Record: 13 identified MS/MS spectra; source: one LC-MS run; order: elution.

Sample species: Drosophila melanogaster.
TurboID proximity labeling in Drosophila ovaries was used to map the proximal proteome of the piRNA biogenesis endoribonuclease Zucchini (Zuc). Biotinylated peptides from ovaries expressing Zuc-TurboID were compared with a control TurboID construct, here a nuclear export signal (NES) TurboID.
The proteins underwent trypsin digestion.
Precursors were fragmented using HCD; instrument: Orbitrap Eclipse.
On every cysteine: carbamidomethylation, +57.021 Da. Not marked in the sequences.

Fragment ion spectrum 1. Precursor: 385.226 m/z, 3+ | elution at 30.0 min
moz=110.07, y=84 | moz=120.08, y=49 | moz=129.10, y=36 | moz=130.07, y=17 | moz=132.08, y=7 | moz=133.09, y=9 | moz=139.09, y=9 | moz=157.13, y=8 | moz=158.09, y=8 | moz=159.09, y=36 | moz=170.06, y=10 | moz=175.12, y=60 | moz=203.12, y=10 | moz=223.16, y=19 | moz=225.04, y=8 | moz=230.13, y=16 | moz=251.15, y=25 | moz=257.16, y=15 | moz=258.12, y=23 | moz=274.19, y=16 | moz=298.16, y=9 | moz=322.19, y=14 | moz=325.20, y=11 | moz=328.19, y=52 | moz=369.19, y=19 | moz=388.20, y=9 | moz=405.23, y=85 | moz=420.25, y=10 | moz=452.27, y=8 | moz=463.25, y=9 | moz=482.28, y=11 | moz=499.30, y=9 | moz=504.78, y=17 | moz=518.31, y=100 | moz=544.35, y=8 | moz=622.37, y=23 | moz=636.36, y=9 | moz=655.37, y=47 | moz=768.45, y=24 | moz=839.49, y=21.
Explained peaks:
  518.31 y4
  405.23 y3
  110.07 imm. H
  175.12 y1
  328.19 y5(2+)
  655.37 y5
  159.09 imm. W
  251.15 LH internal
  768.45 y6
  258.12 WA internal
  839.49 y7
  223.16 LH-CO internal
  369.19 b3-NH3
  504.78 y8-NH3(2+)
  230.13 WA-CO internal
  274.19 y2
  257.16 y2-NH3
  322.19 ALH internal
  482.28 b4-NH3
  420.25 y7(2+)
  499.30 b4
  636.36 b5
  298.16 b2-NH3
  388.20 y3-NH3
  158.09 b2(2+)
Top hit: KWALHIMVR
Match confidence: 0.99
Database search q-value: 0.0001

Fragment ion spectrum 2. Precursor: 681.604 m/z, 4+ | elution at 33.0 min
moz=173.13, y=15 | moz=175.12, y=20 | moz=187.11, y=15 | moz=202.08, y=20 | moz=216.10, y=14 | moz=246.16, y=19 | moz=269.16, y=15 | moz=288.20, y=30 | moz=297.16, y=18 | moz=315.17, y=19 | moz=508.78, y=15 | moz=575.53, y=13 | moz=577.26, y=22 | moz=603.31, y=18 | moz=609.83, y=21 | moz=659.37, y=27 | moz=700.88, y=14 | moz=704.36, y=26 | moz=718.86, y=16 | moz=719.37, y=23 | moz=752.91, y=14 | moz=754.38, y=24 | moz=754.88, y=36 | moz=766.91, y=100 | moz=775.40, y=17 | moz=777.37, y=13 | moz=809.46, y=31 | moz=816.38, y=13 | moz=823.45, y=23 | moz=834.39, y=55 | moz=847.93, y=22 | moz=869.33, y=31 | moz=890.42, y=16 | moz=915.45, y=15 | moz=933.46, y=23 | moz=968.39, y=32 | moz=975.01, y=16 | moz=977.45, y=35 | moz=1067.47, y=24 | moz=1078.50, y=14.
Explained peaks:
  766.91 b14(2+)
  977.45 y9
  288.20 y2
  659.37 b12(2+)
  704.36 y6
  823.45 b15(2+)
  609.83 b11(2+)
  175.12 y1
  315.17 VTN internal
  297.16 VTN-H2O internal
  603.31 y5
  775.40 y7
  890.42 y8
  975.01 b18(2+)
  700.88 b13-H2O(2+)
  1078.50 y10
  216.10 TN internal
Top hit: FERSTSGRAILVTNLTSDATEADLR
Match confidence: 0.90
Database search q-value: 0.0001

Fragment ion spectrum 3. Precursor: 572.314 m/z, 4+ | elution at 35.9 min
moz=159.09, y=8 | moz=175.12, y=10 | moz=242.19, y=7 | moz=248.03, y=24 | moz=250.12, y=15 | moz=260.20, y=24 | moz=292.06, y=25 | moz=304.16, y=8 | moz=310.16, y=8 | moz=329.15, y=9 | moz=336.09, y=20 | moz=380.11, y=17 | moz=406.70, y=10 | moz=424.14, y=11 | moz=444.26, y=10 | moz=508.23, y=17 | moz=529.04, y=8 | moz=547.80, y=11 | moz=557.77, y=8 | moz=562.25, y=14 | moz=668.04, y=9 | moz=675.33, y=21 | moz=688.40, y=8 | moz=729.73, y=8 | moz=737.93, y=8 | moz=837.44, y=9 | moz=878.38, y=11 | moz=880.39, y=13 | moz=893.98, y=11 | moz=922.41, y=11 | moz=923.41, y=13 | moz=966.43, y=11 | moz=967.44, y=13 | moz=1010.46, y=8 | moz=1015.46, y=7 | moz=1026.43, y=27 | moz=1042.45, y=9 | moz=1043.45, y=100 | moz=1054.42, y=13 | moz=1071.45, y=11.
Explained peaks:
  675.33 y5
  562.25 y4
  893.98 y15(2+)
  406.70 y6(2+)
  175.12 y1
  837.44 y14(2+)
  668.04 y17(3+)
  729.73 y19(3+)
  737.93 b14(2+)
  304.16 y2
Top hit: VGQSKIFFRAGVLAHLEEER
Match confidence: 0.90
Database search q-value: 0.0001

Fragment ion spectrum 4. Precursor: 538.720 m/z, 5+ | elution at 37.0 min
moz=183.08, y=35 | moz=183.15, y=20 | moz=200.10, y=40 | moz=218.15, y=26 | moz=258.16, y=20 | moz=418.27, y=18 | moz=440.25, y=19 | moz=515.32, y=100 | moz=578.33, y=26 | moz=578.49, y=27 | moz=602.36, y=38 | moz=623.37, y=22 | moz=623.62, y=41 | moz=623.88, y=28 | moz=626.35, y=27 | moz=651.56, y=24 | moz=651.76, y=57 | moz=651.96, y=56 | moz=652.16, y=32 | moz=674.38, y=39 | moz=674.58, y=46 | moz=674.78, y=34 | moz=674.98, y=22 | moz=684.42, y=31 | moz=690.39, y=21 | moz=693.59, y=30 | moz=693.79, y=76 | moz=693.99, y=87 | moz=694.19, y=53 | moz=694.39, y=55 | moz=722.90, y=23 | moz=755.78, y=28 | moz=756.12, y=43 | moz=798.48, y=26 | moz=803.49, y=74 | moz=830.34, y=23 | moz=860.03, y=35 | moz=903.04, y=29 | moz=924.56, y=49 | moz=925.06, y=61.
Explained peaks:
  515.32 y5
  756.12 y21(3+) M+1
  200.10 b2
  602.36 b17(3+)
  183.08 b2-NH3
  684.42 y19(3+)
  903.04 b17(2+)
  755.78 y21(3+)
  626.35 y6-NH3
  798.48 y22(3+)
  218.15 y2
  258.16 y5(2+)
  440.25 PKVD internal
  418.27 y4
Top hit: AQPKVDSRLIVLRSAVAIEQPSIAK
Match confidence: 0.90
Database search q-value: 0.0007

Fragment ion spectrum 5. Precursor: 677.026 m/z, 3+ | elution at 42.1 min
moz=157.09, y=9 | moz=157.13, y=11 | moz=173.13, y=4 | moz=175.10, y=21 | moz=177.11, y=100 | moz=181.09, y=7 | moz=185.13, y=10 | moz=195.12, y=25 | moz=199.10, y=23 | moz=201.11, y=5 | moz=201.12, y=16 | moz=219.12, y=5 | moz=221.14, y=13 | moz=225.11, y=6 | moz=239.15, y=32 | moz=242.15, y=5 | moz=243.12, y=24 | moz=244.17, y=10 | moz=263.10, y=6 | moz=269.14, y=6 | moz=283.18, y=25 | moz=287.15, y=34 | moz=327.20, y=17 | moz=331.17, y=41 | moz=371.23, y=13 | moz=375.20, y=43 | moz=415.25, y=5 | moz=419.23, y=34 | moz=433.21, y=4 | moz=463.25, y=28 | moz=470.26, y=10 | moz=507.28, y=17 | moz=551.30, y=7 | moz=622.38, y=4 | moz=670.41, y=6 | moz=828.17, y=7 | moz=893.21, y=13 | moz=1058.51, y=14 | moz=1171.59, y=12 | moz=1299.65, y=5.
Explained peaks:
  1058.51 y10
  1171.59 y11
  157.13 a2
  244.17 y2
  185.13 b2
  470.26 y4
  1299.65 y12
Top hit: LAFDVALQLSNSDGKPEPK
Match confidence: 0.90
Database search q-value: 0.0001

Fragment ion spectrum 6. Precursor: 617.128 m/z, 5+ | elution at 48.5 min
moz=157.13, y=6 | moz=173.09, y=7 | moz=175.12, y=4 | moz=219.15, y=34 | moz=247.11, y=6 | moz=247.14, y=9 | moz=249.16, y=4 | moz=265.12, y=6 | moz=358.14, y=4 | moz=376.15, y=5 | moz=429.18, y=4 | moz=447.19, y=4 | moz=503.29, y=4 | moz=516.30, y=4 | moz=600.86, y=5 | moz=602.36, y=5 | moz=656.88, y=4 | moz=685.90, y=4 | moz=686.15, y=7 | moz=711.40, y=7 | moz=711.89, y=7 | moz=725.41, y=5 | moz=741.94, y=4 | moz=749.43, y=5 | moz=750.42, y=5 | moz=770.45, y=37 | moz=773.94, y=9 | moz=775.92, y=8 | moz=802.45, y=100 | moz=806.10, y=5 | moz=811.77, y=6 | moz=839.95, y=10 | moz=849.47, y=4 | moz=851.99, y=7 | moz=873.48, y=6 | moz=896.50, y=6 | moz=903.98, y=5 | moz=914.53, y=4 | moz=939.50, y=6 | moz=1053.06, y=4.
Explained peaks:
  839.95 y14(2+)
  775.92 y13(2+)
  711.89 y12(2+) M+1
  711.40 y12(2+)
  811.77 y21(3+)
  896.50 y7
  265.12 a2
  939.50 y16(2+)
  749.43 y6
  376.15 b3-H2O
  903.98 y15(2+)
  602.36 y5
  1053.06 y18(2+)
  503.29 y4
  447.19 b4-H2O
  849.47 y22(3+)
Top hit: EYTAAIEAKQVAQQEAQRAVFFVERAK
Match confidence: 0.90
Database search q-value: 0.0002

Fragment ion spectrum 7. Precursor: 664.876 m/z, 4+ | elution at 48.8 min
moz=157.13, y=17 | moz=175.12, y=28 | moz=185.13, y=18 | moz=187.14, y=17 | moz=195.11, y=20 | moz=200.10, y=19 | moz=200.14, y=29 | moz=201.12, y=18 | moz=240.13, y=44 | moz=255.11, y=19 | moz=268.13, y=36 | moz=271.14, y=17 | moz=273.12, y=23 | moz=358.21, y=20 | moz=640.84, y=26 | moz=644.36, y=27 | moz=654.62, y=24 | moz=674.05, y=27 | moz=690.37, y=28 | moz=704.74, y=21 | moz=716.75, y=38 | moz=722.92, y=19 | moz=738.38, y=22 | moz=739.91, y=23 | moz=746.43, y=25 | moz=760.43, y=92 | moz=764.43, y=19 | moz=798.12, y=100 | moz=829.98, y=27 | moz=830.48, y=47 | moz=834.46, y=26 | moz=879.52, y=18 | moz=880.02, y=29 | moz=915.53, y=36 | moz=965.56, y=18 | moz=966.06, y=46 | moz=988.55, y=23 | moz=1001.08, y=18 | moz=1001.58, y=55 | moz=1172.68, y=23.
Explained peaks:
  830.48 y15(2+) M+1
  880.02 y16(2+) M+1
  175.12 y1
  829.98 y15(2+)
  746.43 y6
  988.55 y8
  273.12 b3
  1172.68 y10
  358.21 y3-NH3
  255.11 b3-H2O
  722.92 y13(2+)
  965.56 y18(2+)
  1001.08 y19(2+)
  879.52 y16(2+)
  271.14 AAQ internal
Top hit: GTNIAAQATAVTISGKAIELGWKTVR
Match confidence: 0.90
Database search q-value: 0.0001

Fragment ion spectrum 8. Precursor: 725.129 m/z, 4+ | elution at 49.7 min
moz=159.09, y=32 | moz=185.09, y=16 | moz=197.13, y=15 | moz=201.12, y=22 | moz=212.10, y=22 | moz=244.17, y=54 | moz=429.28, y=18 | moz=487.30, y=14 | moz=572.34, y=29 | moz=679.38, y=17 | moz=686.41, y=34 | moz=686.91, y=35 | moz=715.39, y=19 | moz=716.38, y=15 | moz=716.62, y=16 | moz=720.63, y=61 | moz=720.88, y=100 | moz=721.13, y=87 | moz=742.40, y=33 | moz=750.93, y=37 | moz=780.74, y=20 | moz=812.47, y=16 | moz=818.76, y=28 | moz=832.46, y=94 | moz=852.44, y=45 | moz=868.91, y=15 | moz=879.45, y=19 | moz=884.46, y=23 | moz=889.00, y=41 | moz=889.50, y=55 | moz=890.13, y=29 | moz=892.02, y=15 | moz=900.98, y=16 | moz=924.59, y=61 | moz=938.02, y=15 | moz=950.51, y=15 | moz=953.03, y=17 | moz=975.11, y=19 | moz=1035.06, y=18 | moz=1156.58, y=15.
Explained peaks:
  720.88 precursor-NH3(4+)
  721.13 precursor-NH3(4+) M+1
  720.63 precursor-H2O(4+)
  244.17 y2
  852.44 y23(3+)
  742.40 y20(3+)
  572.34 y10(2+)
  890.13 y24(3+)
  818.76 y22(3+)
  212.10 b2-H2O
  780.74 y21(3+)
  679.38 y12(2+)
  812.47 y7
  868.91 b16-H2O(2+)
Top hit: QTLTNDYGRTGSFVVDFALGRQLNPK
Match confidence: 0.90
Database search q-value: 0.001

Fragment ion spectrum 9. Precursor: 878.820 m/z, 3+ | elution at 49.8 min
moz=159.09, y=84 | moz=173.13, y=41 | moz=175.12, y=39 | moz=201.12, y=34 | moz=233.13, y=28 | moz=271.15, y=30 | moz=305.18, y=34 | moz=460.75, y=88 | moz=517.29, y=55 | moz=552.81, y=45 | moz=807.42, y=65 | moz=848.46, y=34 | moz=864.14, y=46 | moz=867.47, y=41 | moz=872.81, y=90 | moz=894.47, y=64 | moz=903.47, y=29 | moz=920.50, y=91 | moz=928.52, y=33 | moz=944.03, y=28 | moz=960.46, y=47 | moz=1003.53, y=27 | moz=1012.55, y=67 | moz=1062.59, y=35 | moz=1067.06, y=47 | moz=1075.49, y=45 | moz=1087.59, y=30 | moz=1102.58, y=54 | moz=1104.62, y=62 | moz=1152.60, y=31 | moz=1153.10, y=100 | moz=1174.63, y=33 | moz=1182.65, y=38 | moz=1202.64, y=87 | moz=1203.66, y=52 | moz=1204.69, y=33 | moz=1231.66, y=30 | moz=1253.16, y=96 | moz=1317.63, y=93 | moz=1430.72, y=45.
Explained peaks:
  872.81 precursor-H2O(3+)
  1012.55 y18(2+)
  1102.58 b11
  175.12 y1
  1182.65 y21(2+)
  848.46 y7
  271.15 b3
  1003.53 b10
Top hit: GGRQLVSSAFVQTSRVIFTTPNLR
Match confidence: 0.90
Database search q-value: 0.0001

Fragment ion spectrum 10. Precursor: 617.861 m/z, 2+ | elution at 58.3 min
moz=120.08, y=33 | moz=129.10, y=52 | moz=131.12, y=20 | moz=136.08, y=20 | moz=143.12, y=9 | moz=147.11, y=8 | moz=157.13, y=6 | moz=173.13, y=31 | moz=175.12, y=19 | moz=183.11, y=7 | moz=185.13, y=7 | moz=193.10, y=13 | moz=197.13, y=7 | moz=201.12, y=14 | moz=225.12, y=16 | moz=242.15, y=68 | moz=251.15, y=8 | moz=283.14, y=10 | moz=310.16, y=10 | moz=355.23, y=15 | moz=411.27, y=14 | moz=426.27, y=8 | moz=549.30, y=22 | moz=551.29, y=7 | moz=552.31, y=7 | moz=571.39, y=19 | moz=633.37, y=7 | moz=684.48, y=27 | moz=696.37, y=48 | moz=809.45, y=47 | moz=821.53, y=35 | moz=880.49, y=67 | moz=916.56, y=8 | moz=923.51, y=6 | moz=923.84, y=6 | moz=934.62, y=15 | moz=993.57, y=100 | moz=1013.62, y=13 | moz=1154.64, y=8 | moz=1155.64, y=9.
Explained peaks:
  993.57 y9
  242.15 b2
  880.49 y8
  696.37 y6
  809.45 y7
  120.08 imm. F
  173.13 SL-CO internal
  549.30 y5
  175.12 y1
  225.12 b2-NH3
  355.23 b3
  201.12 SL internal
  426.27 b4
  552.31 y10-H2O(2+)
  185.13 LA internal
  183.11 SL-H2O internal
  157.13 LA-CO internal
Top hit: LQLALFSSLSR
Match confidence: 0.99
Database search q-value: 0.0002

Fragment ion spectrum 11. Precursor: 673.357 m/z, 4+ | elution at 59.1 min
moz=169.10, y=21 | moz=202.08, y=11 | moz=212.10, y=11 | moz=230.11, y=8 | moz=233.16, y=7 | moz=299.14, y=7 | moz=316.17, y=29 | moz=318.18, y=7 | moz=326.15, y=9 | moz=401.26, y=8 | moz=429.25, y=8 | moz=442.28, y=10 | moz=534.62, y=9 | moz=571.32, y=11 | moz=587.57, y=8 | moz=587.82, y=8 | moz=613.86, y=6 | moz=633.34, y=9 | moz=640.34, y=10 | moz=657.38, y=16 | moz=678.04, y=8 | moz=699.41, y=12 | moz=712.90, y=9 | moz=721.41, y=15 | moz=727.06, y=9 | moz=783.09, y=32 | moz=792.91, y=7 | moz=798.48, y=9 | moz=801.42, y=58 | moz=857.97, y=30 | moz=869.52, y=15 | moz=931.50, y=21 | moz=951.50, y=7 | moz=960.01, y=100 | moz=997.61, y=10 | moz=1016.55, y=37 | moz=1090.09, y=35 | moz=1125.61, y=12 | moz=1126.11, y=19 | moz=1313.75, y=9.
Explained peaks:
  960.01 y17(2+)
  801.42 y14(2+)
  1016.55 y18(2+)
  1090.09 y19(2+)
  783.09 y21(3+)
  857.97 y15(2+)
  316.17 PAF internal
  169.10 PA internal
  931.50 y16(2+)
  1126.11 y20(2+) M+1
  657.38 y12(2+)
  869.52 y8
  721.41 y13(2+)
  699.41 y6
  1125.61 y20(2+)
  202.08 SN internal
  571.32 y5
  212.10 b3-H2O
  640.34 y17(3+)
  442.28 y4
  997.61 y9
  326.15 b4-H2O
  712.90 y13-NH3(2+)
  1313.75 y12
  633.34 PAFLGF internal
  798.48 y7
  727.06 y19(3+)
  534.62 y14(3+)
  429.25 PAFL internal
  230.11 b3
  678.04 y18(3+)
  299.14 SNP internal
  951.50 y17-NH3(2+)
  792.91 y14-NH3(2+)
  318.18 FLG internal
  613.86 y11(2+)
Top hit: AASNPAFLGFICQSTQKAVKELGPR
Match confidence: 0.99
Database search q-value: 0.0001

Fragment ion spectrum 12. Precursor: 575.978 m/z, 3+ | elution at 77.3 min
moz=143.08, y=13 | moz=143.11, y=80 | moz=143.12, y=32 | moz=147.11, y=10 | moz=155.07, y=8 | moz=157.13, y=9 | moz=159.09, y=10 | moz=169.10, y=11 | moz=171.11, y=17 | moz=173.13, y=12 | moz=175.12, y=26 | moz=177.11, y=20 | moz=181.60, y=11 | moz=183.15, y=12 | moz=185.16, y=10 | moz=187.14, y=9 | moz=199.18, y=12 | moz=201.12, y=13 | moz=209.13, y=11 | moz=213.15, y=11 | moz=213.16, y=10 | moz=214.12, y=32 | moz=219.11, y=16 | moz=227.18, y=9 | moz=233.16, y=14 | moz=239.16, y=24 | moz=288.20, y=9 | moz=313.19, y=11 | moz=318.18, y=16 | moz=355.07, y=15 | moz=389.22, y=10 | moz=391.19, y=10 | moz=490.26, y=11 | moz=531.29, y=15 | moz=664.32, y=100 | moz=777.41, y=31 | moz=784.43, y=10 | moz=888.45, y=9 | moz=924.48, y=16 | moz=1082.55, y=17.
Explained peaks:
  664.32 y6
  143.12 AV-CO internal
  214.12 b3
  777.41 y7
  175.12 y1
  1082.55 y10
  171.11 AV internal
  219.11 FA internal
  924.48 y8
  318.18 AVF internal
  531.29 b6
  143.08 b2
  201.12 IS internal
  173.13 IS-CO internal
  313.19 b4
  490.26 y4
  391.19 y3
  784.43 b9-H2O
  389.22 AAVF internal
Top hit: AAAVFALGTFISSVTDR
Match confidence: 0.99
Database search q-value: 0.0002

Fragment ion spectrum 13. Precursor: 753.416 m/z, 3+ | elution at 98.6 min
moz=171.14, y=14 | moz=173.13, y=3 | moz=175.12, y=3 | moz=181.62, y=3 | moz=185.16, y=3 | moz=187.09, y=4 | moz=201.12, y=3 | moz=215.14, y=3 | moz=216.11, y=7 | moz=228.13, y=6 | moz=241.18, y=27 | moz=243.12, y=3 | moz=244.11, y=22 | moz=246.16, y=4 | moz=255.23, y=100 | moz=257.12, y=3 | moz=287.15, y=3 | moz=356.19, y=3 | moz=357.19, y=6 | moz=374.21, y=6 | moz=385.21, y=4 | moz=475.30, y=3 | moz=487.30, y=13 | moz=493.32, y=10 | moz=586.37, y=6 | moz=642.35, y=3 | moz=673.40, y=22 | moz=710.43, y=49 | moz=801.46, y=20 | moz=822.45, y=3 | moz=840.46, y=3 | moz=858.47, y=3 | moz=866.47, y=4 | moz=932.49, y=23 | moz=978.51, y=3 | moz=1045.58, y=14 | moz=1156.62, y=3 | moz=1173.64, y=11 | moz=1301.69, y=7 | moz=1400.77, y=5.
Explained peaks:
  932.49 y8
  244.11 b2
  673.40 y6
  801.46 y7
  1045.58 y9
  487.30 y4
  1173.64 y10
  216.11 a2
  1301.69 y11
  586.37 y5
  228.13 VQ internal
  374.21 y3
  357.19 b3
  1400.77 y12
  246.16 y2
  356.19 VQQ internal
  858.47 b8
  1156.62 y10-NH3
  175.12 y1
  201.12 LS internal
  215.14 TL internal
  642.35 y11-H2O(2+)
  173.13 LS-CO internal
  257.12 QQ internal
  840.46 b8-H2O
Top hit: GWLSTTLVVQQLMQSVIQAR
Match confidence: 0.99
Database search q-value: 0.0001